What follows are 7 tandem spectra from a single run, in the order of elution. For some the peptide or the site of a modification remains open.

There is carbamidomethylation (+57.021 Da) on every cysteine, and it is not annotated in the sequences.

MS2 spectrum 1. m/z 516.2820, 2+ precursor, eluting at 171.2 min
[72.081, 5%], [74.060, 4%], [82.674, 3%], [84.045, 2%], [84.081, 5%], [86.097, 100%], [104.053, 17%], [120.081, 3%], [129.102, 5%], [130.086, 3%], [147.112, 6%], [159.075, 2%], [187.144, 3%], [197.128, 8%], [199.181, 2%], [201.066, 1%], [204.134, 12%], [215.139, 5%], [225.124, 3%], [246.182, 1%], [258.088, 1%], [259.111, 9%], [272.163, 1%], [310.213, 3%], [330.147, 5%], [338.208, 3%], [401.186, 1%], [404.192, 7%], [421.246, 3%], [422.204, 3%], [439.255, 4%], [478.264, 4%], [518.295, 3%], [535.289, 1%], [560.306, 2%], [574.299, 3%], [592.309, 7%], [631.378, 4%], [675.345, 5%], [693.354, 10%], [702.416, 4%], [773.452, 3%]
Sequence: [Formyl]-VMAALSNAVK (prob. 90%)
Modifications: formylation on the N-terminus; Theoretical neutral mass: 1030.5481 Da; Matched intensity: 63%; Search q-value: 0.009; Source protein: Hemoglobin alpha, subunit D (HBAD, A0A674HCY7); Location: 62-71
Fragment assignments:
[72.081, 5%] immonium V, [74.060, 4%] n/a, [82.674, 3%] n/a, [84.045, 2%] n/a, [84.081, 5%] immonium K-NH3, [86.097, 100%] immonium L/I, [104.053, 17%] immonium M, [120.081, 3%] n/a, [129.102, 5%] y1-H2O, [130.086, 3%] y1-NH3, [147.112, 6%] y1, [159.075, 2%] n/a, [187.144, 3%] n/a, [197.128, 8%] n/a, [199.181, 2%] n/a, [201.066, 1%] n/a, [204.134, 12%] n/a, [215.139, 5%] n/a, [225.124, 3%] n/a, [246.182, 1%] y2, [258.088, 1%] n/a, [259.111, 9%] b2, [272.163, 1%] internal-ALS, [310.213, 3%] n/a, [330.147, 5%] b3, [338.208, 3%] n/a, [401.186, 1%] b4, [404.192, 7%] n/a, [421.246, 3%] n/a, [422.204, 3%] n/a, [439.255, 4%] n/a, [478.264, 4%] n/a, [518.295, 3%] y5, [535.289, 1%] n/a, [560.306, 2%] n/a, [574.299, 3%] n/a, [592.309, 7%] n/a, [631.378, 4%] y6, [675.345, 5%] n/a, [693.354, 10%] n/a, [702.416, 4%] y7, [773.452, 3%] y8

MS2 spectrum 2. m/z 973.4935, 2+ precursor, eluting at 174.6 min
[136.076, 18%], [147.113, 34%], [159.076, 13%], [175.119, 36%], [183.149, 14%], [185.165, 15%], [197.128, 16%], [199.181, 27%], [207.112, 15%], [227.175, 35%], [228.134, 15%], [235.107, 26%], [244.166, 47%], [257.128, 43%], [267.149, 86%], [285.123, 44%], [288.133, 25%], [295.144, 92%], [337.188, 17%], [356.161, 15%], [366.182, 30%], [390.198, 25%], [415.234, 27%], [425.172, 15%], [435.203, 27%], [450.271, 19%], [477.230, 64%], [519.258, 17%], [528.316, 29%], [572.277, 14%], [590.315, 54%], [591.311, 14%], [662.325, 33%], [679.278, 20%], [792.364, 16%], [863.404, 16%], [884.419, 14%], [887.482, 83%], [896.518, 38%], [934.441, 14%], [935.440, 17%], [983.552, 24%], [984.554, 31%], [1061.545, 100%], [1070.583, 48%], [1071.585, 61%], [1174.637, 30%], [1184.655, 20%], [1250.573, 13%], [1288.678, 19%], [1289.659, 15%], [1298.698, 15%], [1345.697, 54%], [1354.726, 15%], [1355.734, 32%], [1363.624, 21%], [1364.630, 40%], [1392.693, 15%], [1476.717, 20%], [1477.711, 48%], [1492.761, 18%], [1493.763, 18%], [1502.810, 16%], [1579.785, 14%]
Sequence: IGPSILN[Deamidated]SDLAALGAECSR with an M+1 precursor (prob. 75%); or IGPSILNSDLAALGAECSR with an M+2 precursor (prob. 15%)
Source protein: ribulose-phosphate 3-epimerase (RPE, H0ZMA5); Location: 59-77
Fragment assignments (best match):
[136.076, 18%] n/a, [147.113, 34%] n/a, [159.076, 13%] n/a, [175.119, 36%] y1, [183.149, 14%] n/a, [185.165, 15%] n/a, [197.128, 16%] n/a, [199.181, 27%] n/a, [207.112, 15%] n/a, [227.175, 35%] n/a, [228.134, 15%] n/a, [235.107, 26%] n/a, [244.166, 47%] n/a, [257.128, 43%] n/a, [267.149, 86%] n/a, [285.123, 44%] n/a, [288.133, 25%] n/a, [295.144, 92%] n/a, [337.188, 17%] b4-H2O, [356.161, 15%] n/a, [366.182, 30%] n/a, [390.198, 25%] n/a, [415.234, 27%] n/a, [425.172, 15%] n/a, [435.203, 27%] n/a, [450.271, 19%] b5-H2O, [477.230, 64%] n/a, [519.258, 17%] n/a, [528.316, 29%] n/a, [572.277, 14%] n/a, [590.315, 54%] n/a, [591.311, 14%] n/a, [662.325, 33%] n/a, [679.278, 20%] y6, [792.364, 16%] y7, [863.404, 16%] y8, [884.419, 14%] n/a, [887.482, 83%] n/a, [896.518, 38%] n/a, [934.441, 14%] y9, [935.440, 17%] y9 M+1, [983.552, 24%] n/a, [984.554, 31%] n/a, [1061.545, 100%] n/a, [1070.583, 48%] n/a, [1071.585, 61%] n/a, [1174.637, 30%] n/a, [1184.655, 20%] n/a, [1250.573, 13%] n/a, [1288.678, 19%] n/a, [1289.659, 15%] n/a, [1298.698, 15%] n/a, [1345.697, 54%] n/a, [1354.726, 15%] n/a, [1355.734, 32%] n/a, [1363.624, 21%] n/a, [1364.630, 40%] y13, [1392.693, 15%] n/a, [1476.717, 20%] n/a, [1477.711, 48%] y14, [1492.761, 18%] n/a, [1493.763, 18%] n/a, [1502.810, 16%] n/a, [1579.785, 14%] n/a

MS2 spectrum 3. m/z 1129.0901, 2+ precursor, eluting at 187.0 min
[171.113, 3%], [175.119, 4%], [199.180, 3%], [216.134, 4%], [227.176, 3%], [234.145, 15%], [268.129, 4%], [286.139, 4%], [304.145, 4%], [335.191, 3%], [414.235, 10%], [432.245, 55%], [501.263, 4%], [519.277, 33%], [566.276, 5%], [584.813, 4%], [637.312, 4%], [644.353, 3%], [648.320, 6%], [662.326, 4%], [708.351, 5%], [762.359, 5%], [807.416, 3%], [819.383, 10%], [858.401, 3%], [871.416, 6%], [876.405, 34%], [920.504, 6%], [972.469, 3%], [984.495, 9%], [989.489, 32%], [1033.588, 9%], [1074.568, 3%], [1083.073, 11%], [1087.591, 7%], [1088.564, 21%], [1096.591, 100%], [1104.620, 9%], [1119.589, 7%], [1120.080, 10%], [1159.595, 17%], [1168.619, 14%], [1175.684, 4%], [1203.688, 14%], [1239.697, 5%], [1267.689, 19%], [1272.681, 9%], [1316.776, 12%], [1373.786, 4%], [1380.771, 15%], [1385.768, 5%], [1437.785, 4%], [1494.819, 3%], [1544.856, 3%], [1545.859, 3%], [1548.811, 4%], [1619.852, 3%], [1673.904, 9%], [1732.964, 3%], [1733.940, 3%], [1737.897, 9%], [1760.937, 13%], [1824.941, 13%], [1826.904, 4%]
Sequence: M[Oxidation]RYVAAYLLAVLGGNESPTSK with an M+1 precursor (prob. 99%)
Modifications: oxidation on M1; Theoretical neutral mass: 2255.1620 Da; Matched intensity: 93%; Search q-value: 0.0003; Source protein: Large ribosomal subunit protein P2 (RPLP2, H0ZHQ4); Location: 1-21
Fragment assignments:
[171.113, 3%] internal-VA, [175.119, 4%] n/a, [199.180, 3%] internal-LL-CO, [216.134, 4%] y2-H2O, [227.176, 3%] internal-LL, [234.145, 15%] y2, [268.129, 4%] internal-SPT-H2O, [286.139, 4%] internal-SPT, [304.145, 4%] b2, [335.191, 3%] y3, [414.235, 10%] y4-H2O, [432.245, 55%] y4, [501.263, 4%] y5-H2O, [519.277, 33%] y5, [566.276, 5%] b4, [584.813, 4%] b10^2+, [637.312, 4%] b5, [644.353, 3%] b6-CH4SO, [648.320, 6%] y6, [662.326, 4%] n/a, [708.351, 5%] b6, [762.359, 5%] y7, [807.416, 3%] b7-CH4SO, [819.383, 10%] y8, [858.401, 3%] y9-H2O, [871.416, 6%] b7, [876.405, 34%] y9, [920.504, 6%] b8-CH4SO, [972.469, 3%] y10-NH3, [984.495, 9%] b8, [989.489, 32%] y10, [1033.588, 9%] b9-CH4SO, [1074.568, 3%] n/a, [1083.073, 11%] n/a, [1087.591, 7%] n/a, [1088.564, 21%] y11, [1096.591, 100%] parent-CH4SO^2+, [1104.620, 9%] b10-CH4SO, [1119.589, 7%] parent-H2O^2+, [1120.080, 10%] parent-NH3^2+, [1159.595, 17%] y12, [1168.619, 14%] b10, [1175.684, 4%] n/a, [1203.688, 14%] b11-CH4SO, [1239.697, 5%] a11, [1267.689, 19%] b11, [1272.681, 9%] y13, [1316.776, 12%] b12-CH4SO, [1373.786, 4%] b13-CH4SO, [1380.771, 15%] b12, [1385.768, 5%] y14, [1437.785, 4%] b13, [1494.819, 3%] b14, [1544.856, 3%] b15-CH4SO, [1545.859, 3%] b15-CH4SO M+1, [1548.811, 4%] n/a, [1619.852, 3%] y16, [1673.904, 9%] b16-CH4SO, [1732.964, 3%] n/a, [1733.940, 3%] n/a, [1737.897, 9%] b16, [1760.937, 13%] b17-CH4SO, [1824.941, 13%] b17, [1826.904, 4%] n/a

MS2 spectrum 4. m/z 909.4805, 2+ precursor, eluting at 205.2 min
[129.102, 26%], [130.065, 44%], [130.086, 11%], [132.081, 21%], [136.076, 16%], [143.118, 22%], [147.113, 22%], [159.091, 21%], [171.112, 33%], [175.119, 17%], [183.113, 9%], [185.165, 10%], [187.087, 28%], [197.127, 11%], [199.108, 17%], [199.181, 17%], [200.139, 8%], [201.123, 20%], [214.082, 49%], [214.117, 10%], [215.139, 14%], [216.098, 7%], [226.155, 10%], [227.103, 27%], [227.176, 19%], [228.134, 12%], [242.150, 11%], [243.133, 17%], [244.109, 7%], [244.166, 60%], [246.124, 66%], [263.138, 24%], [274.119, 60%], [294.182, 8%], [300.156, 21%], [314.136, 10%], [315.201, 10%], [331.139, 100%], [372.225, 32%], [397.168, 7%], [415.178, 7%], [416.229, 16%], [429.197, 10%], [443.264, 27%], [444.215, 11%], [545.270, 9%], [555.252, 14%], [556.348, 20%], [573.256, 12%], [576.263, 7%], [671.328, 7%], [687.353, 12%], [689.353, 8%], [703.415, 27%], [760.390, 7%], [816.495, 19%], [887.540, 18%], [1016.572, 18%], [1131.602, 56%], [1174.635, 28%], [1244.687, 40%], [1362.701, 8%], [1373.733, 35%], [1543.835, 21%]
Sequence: SWGLEIDEALFLAGAPK with an M+1 precursor (prob. 99%)
Modifications: none; Theoretical neutral mass: 1815.9407 Da; Matched intensity: 62%; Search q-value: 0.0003; Source protein: 5'-nucleotidase, cytosolic IB (LOC100224575, H0ZSC4); Location: 297-313
Fragment assignments:
[129.102, 26%] y1-H2O, [130.065, 44%] n/a, [130.086, 11%] y1-NH3, [132.081, 21%] n/a, [136.076, 16%] n/a, [143.118, 22%] internal-GL-CO, [147.113, 22%] y1, [159.091, 21%] immonium W, [171.112, 33%] internal-GL, [175.119, 17%] n/a, [183.113, 9%] n/a, [185.165, 10%] n/a, [187.087, 28%] n/a, [197.127, 11%] n/a, [199.108, 17%] n/a, [199.181, 17%] n/a, [200.139, 8%] n/a, [201.123, 20%] n/a, [214.082, 49%] n/a, [214.117, 10%] n/a, [215.139, 14%] internal-LE-CO, [216.098, 7%] n/a, [226.155, 10%] y2-H2O, [227.103, 27%] n/a, [227.176, 19%] n/a, [228.134, 12%] n/a, [242.150, 11%] internal-LAG, [243.133, 17%] internal-LE, [244.109, 7%] internal-WG, [244.166, 60%] y2, [246.124, 66%] a2, [263.138, 24%] n/a, [274.119, 60%] b2, [294.182, 8%] n/a, [300.156, 21%] internal-GLE, [314.136, 10%] n/a, [315.201, 10%] y3, [331.139, 100%] b3, [372.225, 32%] y4, [397.168, 7%] n/a, [415.178, 7%] n/a, [416.229, 16%] n/a, [429.197, 10%] internal-IDEA, [443.264, 27%] y5, [444.215, 11%] n/a, [545.270, 9%] n/a, [555.252, 14%] b5-H2O, [556.348, 20%] y6, [573.256, 12%] n/a, [576.263, 7%] n/a, [671.328, 7%] n/a, [687.353, 12%] n/a, [689.353, 8%] n/a, [703.415, 27%] y7, [760.390, 7%] n/a, [816.495, 19%] y8, [887.540, 18%] y9, [1016.572, 18%] y10, [1131.602, 56%] y11, [1174.635, 28%] n/a, [1244.687, 40%] y12, [1362.701, 8%] n/a, [1373.733, 35%] y13, [1543.835, 21%] y15

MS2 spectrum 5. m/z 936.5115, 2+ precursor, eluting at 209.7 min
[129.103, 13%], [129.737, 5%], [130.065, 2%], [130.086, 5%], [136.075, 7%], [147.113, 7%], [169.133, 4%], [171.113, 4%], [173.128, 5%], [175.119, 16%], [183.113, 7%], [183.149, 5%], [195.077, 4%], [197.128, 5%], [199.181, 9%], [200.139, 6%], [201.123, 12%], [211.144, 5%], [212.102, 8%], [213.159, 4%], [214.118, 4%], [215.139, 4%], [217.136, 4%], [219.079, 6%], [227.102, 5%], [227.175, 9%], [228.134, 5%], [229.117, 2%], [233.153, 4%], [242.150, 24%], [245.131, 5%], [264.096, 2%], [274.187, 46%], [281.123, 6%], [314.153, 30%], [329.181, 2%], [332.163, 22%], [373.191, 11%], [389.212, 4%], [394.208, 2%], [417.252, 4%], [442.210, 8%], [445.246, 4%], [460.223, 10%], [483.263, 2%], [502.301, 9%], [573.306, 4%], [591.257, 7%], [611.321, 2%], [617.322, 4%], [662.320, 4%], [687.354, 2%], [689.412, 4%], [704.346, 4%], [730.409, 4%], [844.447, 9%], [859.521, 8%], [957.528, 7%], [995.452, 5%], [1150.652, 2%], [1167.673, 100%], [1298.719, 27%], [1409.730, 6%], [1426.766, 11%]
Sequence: ISMLQMPLLNLDLDVR with an M+1 precursor (prob. 99%)
Modifications: none; Theoretical neutral mass: 1870.0056 Da; Matched intensity: 76%; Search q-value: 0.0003; Source protein: COMM domain containing 8 (COMMD8, H0ZD79); Location: 152-167
Fragment assignments:
[129.103, 13%] n/a, [129.737, 5%] n/a, [130.065, 2%] n/a, [130.086, 5%] n/a, [136.075, 7%] n/a, [147.113, 7%] n/a, [169.133, 4%] n/a, [171.113, 4%] n/a, [173.128, 5%] a2, [175.119, 16%] y1, [183.113, 7%] b2-H2O, [183.149, 5%] internal-PL-CO, [195.077, 4%] n/a, [197.128, 5%] n/a, [199.181, 9%] internal-LL-CO, [200.139, 6%] internal-LN-CO, [201.123, 12%] b2, [211.144, 5%] internal-PL, [212.102, 8%] n/a, [213.159, 4%] n/a, [214.118, 4%] n/a, [215.139, 4%] n/a, [217.136, 4%] internal-ML-CO, [219.079, 6%] internal-SM, [227.102, 5%] n/a, [227.175, 9%] internal-LL, [228.134, 5%] internal-LN, [229.117, 2%] internal-LD, [233.153, 4%] n/a, [242.150, 24%] internal-LQ, [245.131, 5%] internal-ML, [264.096, 2%] n/a, [274.187, 46%] y2, [281.123, 6%] n/a, [314.153, 30%] b3-H2O, [329.181, 2%] n/a, [332.163, 22%] b3, [373.191, 11%] internal-MLQ, [389.212, 4%] y3, [394.208, 2%] n/a, [417.252, 4%] a4, [442.210, 8%] n/a, [445.246, 4%] b4, [460.223, 10%] internal-SMLQ, [483.263, 2%] n/a, [502.301, 9%] y4, [573.306, 4%] b5, [591.257, 7%] n/a, [611.321, 2%] n/a, [617.322, 4%] y5, [662.320, 4%] n/a, [687.354, 2%] n/a, [689.412, 4%] n/a, [704.346, 4%] b6, [730.409, 4%] y6, [844.447, 9%] y7, [859.521, 8%] n/a, [957.528, 7%] y8, [995.452, 5%] n/a, [1150.652, 2%] y10-NH3, [1167.673, 100%] y10, [1298.719, 27%] y11, [1409.730, 6%] y12-NH3, [1426.766, 11%] y12

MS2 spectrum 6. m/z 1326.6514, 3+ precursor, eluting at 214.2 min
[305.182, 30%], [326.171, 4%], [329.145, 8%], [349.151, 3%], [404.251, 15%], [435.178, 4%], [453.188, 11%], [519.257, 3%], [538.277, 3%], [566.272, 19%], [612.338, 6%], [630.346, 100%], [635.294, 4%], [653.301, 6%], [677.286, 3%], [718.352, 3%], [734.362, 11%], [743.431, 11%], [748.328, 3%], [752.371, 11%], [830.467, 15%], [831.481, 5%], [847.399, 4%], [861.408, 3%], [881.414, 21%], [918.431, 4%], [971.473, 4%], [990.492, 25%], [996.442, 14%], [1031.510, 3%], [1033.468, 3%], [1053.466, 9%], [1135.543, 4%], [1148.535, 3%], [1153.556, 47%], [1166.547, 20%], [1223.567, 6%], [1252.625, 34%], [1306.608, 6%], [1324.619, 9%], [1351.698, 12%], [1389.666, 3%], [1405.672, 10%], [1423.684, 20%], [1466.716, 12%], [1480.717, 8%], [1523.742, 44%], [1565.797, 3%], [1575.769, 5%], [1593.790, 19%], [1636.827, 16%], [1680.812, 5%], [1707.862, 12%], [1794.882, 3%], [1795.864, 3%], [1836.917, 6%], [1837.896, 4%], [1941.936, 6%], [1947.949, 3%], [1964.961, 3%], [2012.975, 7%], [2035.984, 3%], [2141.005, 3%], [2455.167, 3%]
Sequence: HEWISVEN[Deamidated]GIGTVGISNFAQEALGDVVYCSLPEVGTK with an M+1 precursor (prob. 90%)
Modifications: deamidation on N8; Theoretical neutral mass: 3975.9200 Da; Matched intensity: 93%; Source protein: Glycine cleavage system H protein (GCSH, H0Z2B1); Location: 67-103
Fragment assignments:
[305.182, 30%] y3, [326.171, 4%] internal-PEV, [329.145, 8%] internal-AQE, [349.151, 3%] internal-SNF, [404.251, 15%] y4, [435.178, 4%] b3-H2O, [453.188, 11%] b3, [519.257, 3%] n/a, [538.277, 3%] a4, [566.272, 19%] b4, [612.338, 6%] y6-H2O, [630.346, 100%] y6, [635.294, 4%] b5-H2O, [653.301, 6%] b5, [677.286, 3%] n/a, [718.352, 3%] n/a, [734.362, 11%] b6-H2O, [743.431, 11%] y7, [748.328, 3%] n/a, [752.371, 11%] b6, [830.467, 15%] y8, [831.481, 5%] n/a, [847.399, 4%] n/a, [861.408, 3%] n/a, [881.414, 21%] b7, [918.431, 4%] n/a, [971.473, 4%] b18^2+, [990.492, 25%] y9, [996.442, 14%] b8, [1031.510, 3%] n/a, [1033.468, 3%] n/a, [1053.466, 9%] b9, [1135.543, 4%] b21^2+, [1148.535, 3%] b10-H2O, [1153.556, 47%] y10, [1166.547, 20%] b10, [1223.567, 6%] b11, [1252.625, 34%] y11, [1306.608, 6%] b12-H2O, [1324.619, 9%] b12, [1351.698, 12%] y12, [1389.666, 3%] n/a, [1405.672, 10%] b13-H2O, [1423.684, 20%] b13, [1466.716, 12%] y13, [1480.717, 8%] b14, [1523.742, 44%] y14, [1565.797, 3%] a15, [1575.769, 5%] b15-H2O, [1593.790, 19%] b15, [1636.827, 16%] y15, [1680.812, 5%] b16, [1707.862, 12%] y16, [1794.882, 3%] b17, [1795.864, 3%] n/a, [1836.917, 6%] y17, [1837.896, 4%] n/a, [1941.936, 6%] b18, [1947.949, 3%] y18-NH3, [1964.961, 3%] y18, [2012.975, 7%] b19, [2035.984, 3%] y19, [2141.005, 3%] n/a, [2455.167, 3%] n/a

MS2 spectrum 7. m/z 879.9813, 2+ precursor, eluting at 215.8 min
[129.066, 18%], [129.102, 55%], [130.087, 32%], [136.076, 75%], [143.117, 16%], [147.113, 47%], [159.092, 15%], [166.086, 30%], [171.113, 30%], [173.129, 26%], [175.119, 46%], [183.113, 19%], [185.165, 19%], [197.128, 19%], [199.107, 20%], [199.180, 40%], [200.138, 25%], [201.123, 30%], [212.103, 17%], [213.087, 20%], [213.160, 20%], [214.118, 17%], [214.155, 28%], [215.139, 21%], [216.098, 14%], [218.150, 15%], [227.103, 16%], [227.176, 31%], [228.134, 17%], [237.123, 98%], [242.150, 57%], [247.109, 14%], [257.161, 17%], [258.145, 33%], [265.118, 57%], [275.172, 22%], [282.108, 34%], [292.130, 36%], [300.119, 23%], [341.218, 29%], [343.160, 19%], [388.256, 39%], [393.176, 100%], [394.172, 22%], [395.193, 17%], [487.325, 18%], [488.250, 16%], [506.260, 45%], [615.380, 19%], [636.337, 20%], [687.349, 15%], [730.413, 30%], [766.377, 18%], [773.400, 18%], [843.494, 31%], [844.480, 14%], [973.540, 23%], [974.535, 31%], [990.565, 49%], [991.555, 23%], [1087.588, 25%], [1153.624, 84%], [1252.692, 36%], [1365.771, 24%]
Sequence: TYQLVYFLDQVLQK with an M+1 precursor (prob. 99%)
Modifications: none; Theoretical neutral mass: 1756.9400 Da; Matched intensity: 63%; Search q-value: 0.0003; Source protein: Aminopeptidase B (RNPEP, H0YSS3); Location: 627-640
Fragment assignments:
[129.066, 18%] n/a, [129.102, 55%] y1-H2O, [130.087, 32%] y1-NH3, [136.076, 75%] immonium Y, [143.117, 16%] n/a, [147.113, 47%] y1, [159.092, 15%] n/a, [166.086, 30%] n/a, [171.113, 30%] n/a, [173.129, 26%] n/a, [175.119, 46%] n/a, [183.113, 19%] n/a, [185.165, 19%] internal-LV-CO, [197.128, 19%] n/a, [199.107, 20%] n/a, [199.180, 40%] n/a, [200.138, 25%] internal-QV-CO, [201.123, 30%] n/a, [212.103, 17%] n/a, [213.087, 20%] n/a, [213.160, 20%] internal-LV, [214.118, 17%] n/a, [214.155, 28%] internal-QL-CO, [215.139, 21%] n/a, [216.098, 14%] n/a, [218.150, 15%] n/a, [227.103, 16%] n/a, [227.176, 31%] n/a, [228.134, 17%] internal-QV, [237.123, 98%] a2, [242.150, 57%] internal-QL, [247.109, 14%] b2-H2O, [257.161, 17%] y2-H2O, [258.145, 33%] y2-NH3, [265.118, 57%] b2, [275.172, 22%] y2, [282.108, 34%] n/a, [292.130, 36%] internal-YQ, [300.119, 23%] n/a, [341.218, 29%] internal-QLV, [343.160, 19%] internal-DQV, [388.256, 39%] y3, [393.176, 100%] b3, [394.172, 22%] n/a, [395.193, 17%] n/a, [487.325, 18%] y4, [488.250, 16%] b4-H2O, [506.260, 45%] b4, [615.380, 19%] y5, [636.337, 20%] n/a, [687.349, 15%] n/a, [730.413, 30%] y6, [766.377, 18%] n/a, [773.400, 18%] n/a, [843.494, 31%] y7, [844.480, 14%] n/a, [973.540, 23%] y8-NH3, [974.535, 31%] n/a, [990.565, 49%] y8, [991.555, 23%] n/a, [1087.588, 25%] n/a, [1153.624, 84%] y9, [1252.692, 36%] y10, [1365.771, 24%] y11

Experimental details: The specimen is from Taeniopygia guttata. The sample: run type: fraction series; extract: RIPA buffer protein extract, SDS-PAGE in-gel tryptic digest. Proteins were subjected to digestion with trypsin. MS2 spectra: HCD, acquired on Q Exactive.